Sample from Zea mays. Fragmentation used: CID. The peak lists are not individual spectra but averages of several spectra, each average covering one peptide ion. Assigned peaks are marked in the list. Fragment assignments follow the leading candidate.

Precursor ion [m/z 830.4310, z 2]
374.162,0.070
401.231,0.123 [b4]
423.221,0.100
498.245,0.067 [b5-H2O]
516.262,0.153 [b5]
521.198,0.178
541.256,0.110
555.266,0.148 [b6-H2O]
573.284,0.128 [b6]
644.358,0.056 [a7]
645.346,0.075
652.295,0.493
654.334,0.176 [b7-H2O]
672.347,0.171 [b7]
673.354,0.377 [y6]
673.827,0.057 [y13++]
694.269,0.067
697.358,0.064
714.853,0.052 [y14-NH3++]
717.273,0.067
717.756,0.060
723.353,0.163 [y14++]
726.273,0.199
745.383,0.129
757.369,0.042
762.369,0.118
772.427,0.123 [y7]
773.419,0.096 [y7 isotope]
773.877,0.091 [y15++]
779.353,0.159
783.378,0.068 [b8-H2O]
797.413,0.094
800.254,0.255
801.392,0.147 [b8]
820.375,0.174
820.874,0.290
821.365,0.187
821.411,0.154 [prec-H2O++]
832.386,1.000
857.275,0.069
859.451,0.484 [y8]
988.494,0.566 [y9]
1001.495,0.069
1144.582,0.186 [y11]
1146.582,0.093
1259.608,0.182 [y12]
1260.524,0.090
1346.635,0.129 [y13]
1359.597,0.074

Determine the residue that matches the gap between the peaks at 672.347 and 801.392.
It works out to 129.045, which fits glutamate (E) (residue mass 129.043).

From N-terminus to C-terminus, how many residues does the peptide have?
16 residues long.

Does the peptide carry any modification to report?
No, there is none to report.

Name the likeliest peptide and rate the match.
LTVSDGVESVDVNGLR, 99%

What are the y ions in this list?
y6, y7, y8, y9, y11, y12, y13, y14 and y15.